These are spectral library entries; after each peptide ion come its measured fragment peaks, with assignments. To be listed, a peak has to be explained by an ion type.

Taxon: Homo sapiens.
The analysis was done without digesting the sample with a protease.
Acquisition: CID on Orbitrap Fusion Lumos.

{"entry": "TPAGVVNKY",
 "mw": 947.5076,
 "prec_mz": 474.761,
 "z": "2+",
 "mz_values": [169.0968, 171.1123, 182.0811, 199.1073, 226.1181, 228.1333, 242.1502, 243.1450, 252.1340, 270.1440, 310.1757, 325.1864, 327.1655, 342.2123, 375.2181, 375.7095, 384.2234, 398.2389, 408.2234, 415.7234, 424.2400, 426.2339, 506.2600, 507.2918, 523.2869, 525.3022, 605.3309, 621.3315, 639.3445, 662.3483, 679.3769, 733.3898, 750.4139, 767.4404, 847.4680],
 "intensity_values": [3, 16, 31, 30, 27, 5, 4, 12, 18, 31, 17, 33, 14, 6, 27, 22, 4, 13, 29, 13, 81, 66, 6, 13, 91, 35, 5, 17, 11, 5, 80, 11, 100, 72, 4],
 "annotation": ["int PA", "a2", "y1", "b2", "int PAG", "int AGV", "a3", "int NK", "b3-H2O", "b3", "y2", "int PAGV", "b4", "int VNK", "b8-H2O++", "y7++", "b8++", "a5", "b5-H2O", "y8-NH3++", "y8++", "b5", "y4-NH3", "b6-H2O", "y4", "b6", "y5-NH3", "b7-H2O", "b7", "y6-NH3", "y6", "y7-NH3", "y7", "b8", "y8"]}
Confidence: 99%

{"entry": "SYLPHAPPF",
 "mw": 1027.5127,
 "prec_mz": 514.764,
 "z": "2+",
 "mz_values": [166.0859, 223.1073, 251.1023, 263.1381, 360.1912, 364.1862, 389.7153, 423.2173, 431.2291, 432.2236, 471.2486, 665.3400, 669.3338, 766.3890, 778.4238],
 "intensity_values": [7, 55, 28, 8, 15, 32, 20, 2, 5, 6, 3, 100, 16, 8, 64],
 "annotation": ["y1", "a2", "b2", "y2", "y3", "b3", "y7++", "b8-H2O++", "y4", "b8++", "y8++", "y6", "b6", "b7", "y7"]}
Confidence: 99%

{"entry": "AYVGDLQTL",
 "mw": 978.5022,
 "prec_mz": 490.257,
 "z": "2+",
 "mz_values": [207.1125, 233.1490, 235.1075, 334.1758, 343.1955, 361.2075, 391.1969, 456.2811, 474.2919, 506.2240, 619.3080, 628.3305, 646.3346, 727.3987, 745.4066, 747.3658, 848.4146],
 "intensity_values": [44, 31, 44, 42, 7, 42, 4, 17, 73, 90, 61, 42, 24, 100, 13, 58, 21],
 "annotation": ["a2", "y2", "b2", "b3", "y3-H2O", "y3", "b4", "y4-H2O", "y4", "b5", "b6", "y6-H2O", "y6", "y7-H2O", "y7", "b7", "b8"]}
Confidence: 99%

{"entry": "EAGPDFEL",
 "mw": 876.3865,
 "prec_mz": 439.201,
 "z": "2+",
 "mz_values": [132.1016, 183.0760, 243.1335, 261.1440, 408.2125, 452.1768, 470.1884, 523.2348, 599.2461, 617.2556, 728.2876, 746.2975],
 "intensity_values": [9, 1, 16, 10, 9, 6, 7, 1, 10, 25, 28, 100],
 "annotation": ["y1", "b2-H2O", "y2-H2O", "y2", "y3", "b5-H2O", "b5", "y4", "b6-H2O", "b6", "b7-H2O", "b7"]}
Confidence: 85%
Alternative assignments: PQEDFEL [10%]